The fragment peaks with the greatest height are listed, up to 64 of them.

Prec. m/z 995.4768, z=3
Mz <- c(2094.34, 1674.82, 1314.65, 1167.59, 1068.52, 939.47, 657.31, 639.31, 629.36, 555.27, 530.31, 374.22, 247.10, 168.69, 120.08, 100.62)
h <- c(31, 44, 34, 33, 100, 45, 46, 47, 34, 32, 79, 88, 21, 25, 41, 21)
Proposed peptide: ATAGEAGVPFYFVSGSEFVEM(diox)FVGVGAAR, low
Observed mass: 2983.409 Da
Peak annotations: 120.08 = imm. F; 374.22 = y4; 530.31 = y6; 639.31 = b8-H2O; 657.31 = b8; 939.47 = y9; 1068.52 = y10; 1167.59 = y11; 1314.65 = y12

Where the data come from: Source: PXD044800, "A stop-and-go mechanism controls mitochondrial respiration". The sample originates from Saccharomyces cerevisiae. The study asks how assembly of respiratory complex IV and ATP synthase (complex V) is coordinated in yeast mitochondria, identifying the protein Mra1 as a brake on complex IV assembly. Mitochondria from wild-type and knockout yeast were analysed by complexome profiling (blue-native gel slices) and by differential label-free proteomics of triplicate mitochondrial preparations. The sample: material: mitochondria. Digested with trypsin. The spectra were recorded on Orbitrap Exploris 480.